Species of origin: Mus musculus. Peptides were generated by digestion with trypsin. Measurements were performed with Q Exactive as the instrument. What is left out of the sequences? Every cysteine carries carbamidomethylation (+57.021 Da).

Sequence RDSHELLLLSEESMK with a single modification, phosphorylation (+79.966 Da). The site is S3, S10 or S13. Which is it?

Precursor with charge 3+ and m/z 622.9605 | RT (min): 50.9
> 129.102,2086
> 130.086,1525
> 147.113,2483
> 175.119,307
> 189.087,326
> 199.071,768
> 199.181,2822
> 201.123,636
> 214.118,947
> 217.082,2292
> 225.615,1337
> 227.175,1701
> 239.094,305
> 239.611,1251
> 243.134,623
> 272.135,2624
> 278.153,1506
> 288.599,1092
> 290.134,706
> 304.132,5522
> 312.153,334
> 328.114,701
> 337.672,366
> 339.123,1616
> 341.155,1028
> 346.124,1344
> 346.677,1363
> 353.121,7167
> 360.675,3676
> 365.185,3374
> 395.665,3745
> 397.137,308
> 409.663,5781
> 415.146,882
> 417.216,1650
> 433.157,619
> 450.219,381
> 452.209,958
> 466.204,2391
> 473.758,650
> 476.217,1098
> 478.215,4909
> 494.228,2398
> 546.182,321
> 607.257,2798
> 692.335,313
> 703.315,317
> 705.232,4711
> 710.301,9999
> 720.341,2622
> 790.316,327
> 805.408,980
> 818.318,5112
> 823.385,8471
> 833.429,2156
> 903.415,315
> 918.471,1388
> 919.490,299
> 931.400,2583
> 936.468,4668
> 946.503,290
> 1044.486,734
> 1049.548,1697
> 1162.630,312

The site is S3, and the peptide is written RDS[+79.9663]HELLLLSEESMK. b5²⁺ at 353.121, y6 at 710.301 and y7 at 823.385: consistent with S3, not with S10. Take b5²⁺ at 353.121, y6 at 710.301 and y7 at 823.385: this evidence fits S3 and not S13.

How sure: 99%
Identified fragments: y6 = 710.301 | y7 = 823.385 | b5²⁺ = 353.121 | b6²⁺ = 409.663 | b5-H3PO4²⁺ = 304.132 | b6 = 818.318 | b4-H3PO4 = 478.215 | b5 = 705.232 | y8 = 936.468 | b6-H3PO4²⁺ = 360.675 | y3 = 365.185 | internal LL-CO = 199.181 | b5-H3PO4 = 607.257 | b2 = 272.135 | b6-H3PO4 = 720.341 | b7 = 931.400 | y1 = 147.113 | y4 = 494.228 | b7²⁺ = 466.204 | internal SE = 217.082 | b7-H3PO4 = 833.429 | y1-H2O = 129.102 | internal LL = 227.175 | y9 = 1049.548 | b7-H3PO4²⁺ = 417.216 | y1-NH3 = 130.086 | y2 = 278.153 | internal SEE = 346.124 | b4-H3PO4²⁺ = 239.611 | y4-H2O = 476.217 | b4²⁺ = 288.599 | b3-H3PO4 = 341.155 | internal SE-H2O = 199.071 | b8 = 1044.486 | internal SEE-H2O = 328.114 | b8-H3PO4²⁺ = 473.758 | internal LS = 201.123 | internal EL = 243.134 | internal SEES = 433.157 | internal SE-CO = 189.087 | y10 = 1162.630 | b8-H3PO4 = 946.503